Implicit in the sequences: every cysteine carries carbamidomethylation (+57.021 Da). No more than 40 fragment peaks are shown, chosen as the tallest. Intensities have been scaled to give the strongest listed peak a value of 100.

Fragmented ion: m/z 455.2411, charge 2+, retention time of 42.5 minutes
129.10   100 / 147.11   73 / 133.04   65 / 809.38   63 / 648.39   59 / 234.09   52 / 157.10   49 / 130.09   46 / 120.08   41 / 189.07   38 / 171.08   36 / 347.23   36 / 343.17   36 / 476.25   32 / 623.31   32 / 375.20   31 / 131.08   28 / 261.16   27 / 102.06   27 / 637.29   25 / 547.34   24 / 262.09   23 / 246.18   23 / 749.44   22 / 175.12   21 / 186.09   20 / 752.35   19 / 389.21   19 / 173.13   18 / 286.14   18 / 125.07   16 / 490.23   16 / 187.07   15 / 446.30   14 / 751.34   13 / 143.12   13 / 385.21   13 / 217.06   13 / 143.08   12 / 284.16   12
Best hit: CTTTVTVK (confident)
Modified residues: only the fixed ones
Monoisotopic mass: 908.4637 Da
Precursor mass error: +4.3 ppm
Intensity explained: 43%
Bond coverage: 7 of 7
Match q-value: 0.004
From protein: Desmocollin-1 (DSC1, Q08554)
Location: 454-461
Specificity: one end was not made by the enzyme
Stretches of unproven order: none
Peak annotations: y1-H2O+ at 129.10 | y1-NH3+ at 130.09 | a1+ at 133.04 | y1+ at 147.11 | a2+ at 234.09 | y2+ at 246.18 | b2+ at 262.09 | y3+ at 347.23 | y4+ at 446.30 | y5+ at 547.34 | y6+ at 648.39 | y7+ at 749.44

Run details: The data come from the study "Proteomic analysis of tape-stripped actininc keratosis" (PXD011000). The sample was sourced from Homo sapiens. The sample: material: skin stratum corneum (tape strip); clinical group: actinic keratosis lesion. For digestion, trypsin was used. Spectra were recorded on Q Exactive using HCD fragmentation.